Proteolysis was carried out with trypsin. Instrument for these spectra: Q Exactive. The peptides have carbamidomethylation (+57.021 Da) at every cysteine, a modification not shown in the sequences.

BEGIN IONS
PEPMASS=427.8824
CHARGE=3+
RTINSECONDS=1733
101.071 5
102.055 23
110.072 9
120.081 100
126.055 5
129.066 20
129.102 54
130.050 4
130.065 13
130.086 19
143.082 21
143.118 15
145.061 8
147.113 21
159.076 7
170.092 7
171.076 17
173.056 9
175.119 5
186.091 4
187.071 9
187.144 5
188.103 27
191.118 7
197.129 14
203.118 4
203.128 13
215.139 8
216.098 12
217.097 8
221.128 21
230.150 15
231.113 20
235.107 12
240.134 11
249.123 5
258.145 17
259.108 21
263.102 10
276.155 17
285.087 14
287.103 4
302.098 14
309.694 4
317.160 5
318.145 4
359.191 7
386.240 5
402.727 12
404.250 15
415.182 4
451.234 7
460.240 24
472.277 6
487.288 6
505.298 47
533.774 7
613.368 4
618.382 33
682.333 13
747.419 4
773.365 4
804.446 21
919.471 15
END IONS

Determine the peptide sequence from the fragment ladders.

Neutral mass 1280.625 Da (precursor m/z 427.8824, 3+).

In the y series, reading runs from the C-terminus and begins at water plus a proton (19.018):
y1 147.113: +128.095 = K
y2 276.155: +129.042 = E
y3 404.250: +128.095 = K
y4 505.298: +101.048 = T
y5 618.382: +113.084 = L/I
y6 747.419: +129.037 = E
y7 804.446: +57.027 = G
y8 919.471: +115.025 = D
MH+ minus the last y ion: 362.16 = a gap that this step does not resolve

So far the sequence reads (362.16 Da)DGELTKEK, with masses in place of the unread parts. L is written for L/I.

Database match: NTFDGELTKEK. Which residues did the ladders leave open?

NTF weighs 362.159, for the gap of 362.16.
The peptide's calculated mass is 1280.625 Da.

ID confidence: 0.99
Fragment annotation: immonium F = 120.081, y1-H2O = 129.102, y4 = 505.298, y5 = 618.382, a2 = 188.103, y8^2 = 460.240, immonium E = 102.055, y1 = 147.113, internal TF-CO = 221.128, y7 = 804.446, internal TF-H2O = 231.113, y1-NH3 = 130.086, y2-H2O = 258.145, y2 = 276.155, y8 = 919.471, y3 = 404.250, internal TK = 230.150, internal LT-H2O = 197.129, internal DGE = 302.098, internal FD-CO = 235.107, b2 = 216.098, y7^2 = 402.727, internal FD = 263.102, internal DG = 173.056, internal GE = 187.071, internal LT = 215.139, internal DG-CO = 145.061, y8-H2O^2 = 451.234, y9^2 = 533.774, internal GE-CO = 159.076, internal TKE = 359.191, internal ELTK = 472.277, y4-H2O = 487.288, internal LT-CO = 187.144, y3-H2O = 386.240, internal TF = 249.123, internal DGEL = 415.182, y5^2 = 309.694, y6 = 747.419